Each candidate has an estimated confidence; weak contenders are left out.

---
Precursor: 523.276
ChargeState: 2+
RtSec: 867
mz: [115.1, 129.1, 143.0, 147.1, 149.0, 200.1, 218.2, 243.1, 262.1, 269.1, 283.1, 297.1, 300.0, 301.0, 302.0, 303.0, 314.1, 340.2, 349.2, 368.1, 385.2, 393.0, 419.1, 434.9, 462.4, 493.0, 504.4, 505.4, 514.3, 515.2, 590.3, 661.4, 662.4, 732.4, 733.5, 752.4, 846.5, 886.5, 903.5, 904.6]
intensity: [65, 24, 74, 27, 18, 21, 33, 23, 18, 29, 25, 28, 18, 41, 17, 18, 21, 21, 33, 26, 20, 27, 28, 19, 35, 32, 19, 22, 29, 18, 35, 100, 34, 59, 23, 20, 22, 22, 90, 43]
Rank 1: AAGNAAQLMAK (confidence 99%)
Modified residues: none; Chemical formula: C43H76N14O14S; Bond coverage: 9 of 10; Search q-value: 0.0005; Protein: Large ribosomal subunit protein uL2 (rplB, B8I7Y2); Residues: 157-167; Taxon: Ruminiclostridium cellulolyticum; Observed mass: 1044.537 Da; Stretches of unproven order: none
Annotated peaks:
* 147.1 = y1
* 218.2 = y2
* 349.2 = y3
* 462.4 = y4
* 590.3 = y5
* 661.4 = y6
* 732.4 = y7
* 846.5 = y8
* 903.5 = y9
* 143.0 = b2
* 200.1 = b3
* 314.1 = b4
* 385.2 = b5
* 129.1 = y1-H2O
* 886.5 = y9-NH3
* 297.1 = b4-NH3
* 368.1 = b5-NH3
* 115.1 = a2
* 514.3 = prec-H2O++
* 662.4 = y6 isotope
* 733.5 = y7 isotope
* 904.6 = y9 isotope

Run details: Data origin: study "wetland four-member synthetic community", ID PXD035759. A four-species synthetic wetland community (cellulolytic fermenter, sulfate reducer, hydrogenotrophic and acetoclastic methanogens) was grown on cellulose for 7 days, with or without daily sulfate addition, to study cross-feeding and the response to sulfate intrusion. Conditions of this sample: organism: Ruminiclostridium cellulolyticum + Desulfovibrio vulgaris + Methanospirillum hungatei + Methanosaeta concilii; strain: H10 + Hildenborough + JF-1 + GP6; material: cells (quad-culture cell pellet); medium: modified VM medium with 10 g/L cellulose. The protease here was trypsin. Note that the data were acquired on LTQ Orbitrap Elite with HCD fragmentation. Fragment masses are of low resolution, good to about 0.5 m/z.